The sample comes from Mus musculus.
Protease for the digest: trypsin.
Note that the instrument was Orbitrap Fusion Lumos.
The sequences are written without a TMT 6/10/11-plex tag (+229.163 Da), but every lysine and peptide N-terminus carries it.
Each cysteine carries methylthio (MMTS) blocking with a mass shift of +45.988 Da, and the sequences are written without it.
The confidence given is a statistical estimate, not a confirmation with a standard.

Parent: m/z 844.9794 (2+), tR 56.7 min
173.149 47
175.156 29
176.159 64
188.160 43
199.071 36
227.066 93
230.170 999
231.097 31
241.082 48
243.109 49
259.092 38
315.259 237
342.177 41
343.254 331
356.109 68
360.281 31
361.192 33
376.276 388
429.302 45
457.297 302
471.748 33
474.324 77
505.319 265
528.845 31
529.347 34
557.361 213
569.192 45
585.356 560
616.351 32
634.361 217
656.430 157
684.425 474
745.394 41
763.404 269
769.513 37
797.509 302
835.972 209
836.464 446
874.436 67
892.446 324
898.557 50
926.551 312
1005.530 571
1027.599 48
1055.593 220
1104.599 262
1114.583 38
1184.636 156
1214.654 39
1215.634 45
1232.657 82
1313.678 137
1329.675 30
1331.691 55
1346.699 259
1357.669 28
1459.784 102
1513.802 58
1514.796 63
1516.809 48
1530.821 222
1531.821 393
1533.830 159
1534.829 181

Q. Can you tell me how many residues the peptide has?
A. Residues: 10.

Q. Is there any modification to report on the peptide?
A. Yes. Present: deamidation on Q9.

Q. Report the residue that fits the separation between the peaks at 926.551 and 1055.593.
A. The gap is 129.042, which matches glutamate (E), residue mass 129.043.

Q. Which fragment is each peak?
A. intact tag = 230.170, internal EE-CO = 231.097, internal EE-H2O = 241.082, internal NQ = 243.109, internal EE = 259.092, a1 = 315.259, internal NQV = 342.177, b1 = 343.254, y1 = 376.276, a2 = 429.302, b2 = 457.297, y2 = 505.319, a3 = 557.361, b3 = 585.356, y3-H2O = 616.351, y3 = 634.361, a4 = 656.430, b4 = 684.425, y4-H2O = 745.394, y4 = 763.404, a5 = 769.513, b5 = 797.509, prec-H2O++ = 835.972, prec-NH3++ = 836.464, y5-H2O = 874.436, y5 = 892.446, a6 = 898.557, b6 = 926.551, y6 = 1005.530, a7 = 1027.599, b7 = 1055.593, y7 = 1104.599, b8 = 1184.636, y8-H2O = 1214.654, y8-NH3 = 1215.634, y8 = 1232.657, b9 = 1313.678, y9-NH3 = 1329.675, y9 = 1346.699

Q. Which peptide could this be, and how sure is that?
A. LNQVLEEEQ[Deamidated]K [0.99]

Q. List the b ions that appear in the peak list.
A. b1, b2, b3, b4, b5, b6, b7, b8 and b9.